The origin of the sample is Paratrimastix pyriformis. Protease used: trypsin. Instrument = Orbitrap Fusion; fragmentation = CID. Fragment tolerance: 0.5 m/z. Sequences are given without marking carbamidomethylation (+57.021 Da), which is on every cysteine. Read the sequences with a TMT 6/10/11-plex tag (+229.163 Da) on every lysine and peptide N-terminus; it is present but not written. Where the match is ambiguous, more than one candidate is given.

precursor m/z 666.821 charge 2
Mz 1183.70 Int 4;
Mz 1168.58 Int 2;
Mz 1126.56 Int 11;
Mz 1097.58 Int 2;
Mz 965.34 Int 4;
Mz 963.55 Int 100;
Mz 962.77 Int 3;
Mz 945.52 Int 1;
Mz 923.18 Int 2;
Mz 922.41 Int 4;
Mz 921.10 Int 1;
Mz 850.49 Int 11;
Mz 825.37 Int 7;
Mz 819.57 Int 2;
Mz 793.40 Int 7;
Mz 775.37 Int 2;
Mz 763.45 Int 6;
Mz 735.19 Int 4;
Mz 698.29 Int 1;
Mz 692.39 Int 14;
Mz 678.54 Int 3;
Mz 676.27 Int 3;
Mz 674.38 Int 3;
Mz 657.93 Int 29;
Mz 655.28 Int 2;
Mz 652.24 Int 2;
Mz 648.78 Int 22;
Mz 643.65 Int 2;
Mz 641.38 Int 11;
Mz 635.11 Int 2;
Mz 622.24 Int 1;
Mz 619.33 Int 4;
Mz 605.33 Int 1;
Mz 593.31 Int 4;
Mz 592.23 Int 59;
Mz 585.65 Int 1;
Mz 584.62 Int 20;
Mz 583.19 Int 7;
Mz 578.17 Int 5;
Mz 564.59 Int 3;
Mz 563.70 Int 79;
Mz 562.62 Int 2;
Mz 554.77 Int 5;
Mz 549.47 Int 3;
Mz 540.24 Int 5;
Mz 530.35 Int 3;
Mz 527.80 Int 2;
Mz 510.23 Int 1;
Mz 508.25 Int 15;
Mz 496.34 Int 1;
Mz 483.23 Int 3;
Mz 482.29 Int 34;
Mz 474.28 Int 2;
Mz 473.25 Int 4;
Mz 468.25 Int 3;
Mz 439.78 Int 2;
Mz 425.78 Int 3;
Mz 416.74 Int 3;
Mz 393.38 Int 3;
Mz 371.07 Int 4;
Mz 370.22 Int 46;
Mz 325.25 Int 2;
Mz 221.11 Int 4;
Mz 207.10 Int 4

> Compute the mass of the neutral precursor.
It is 1331.627 Da, since (m/z − 1.00728) × 2 gives that value.

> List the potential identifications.
1) YDPSTGIYGM	firm

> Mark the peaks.
207.10 = y2, 370.22 = y3, 483.23 = y4, 540.24 = y5, 641.38 = y6, 825.37 = y8, 393.38 = b1, 508.25 = b2, 605.33 = b3, 692.39 = b4, 793.40 = b5, 850.49 = b6, 963.55 = b7, 1126.56 = b8, 1183.70 = b9, 922.41 = y9-H2O, 674.38 = b4-H2O, 775.37 = b5-H2O, 945.52 = b7-H2O, 657.93 = precursor-H2O++, 371.07 = y3 M+1

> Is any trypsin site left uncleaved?
No.

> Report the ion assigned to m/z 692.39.
That's b4 at m/z 692.39, in other words the first 4 residues (YDPS), charge 1+.

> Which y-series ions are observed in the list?
y2, y3, y4, y5, y6 and y8.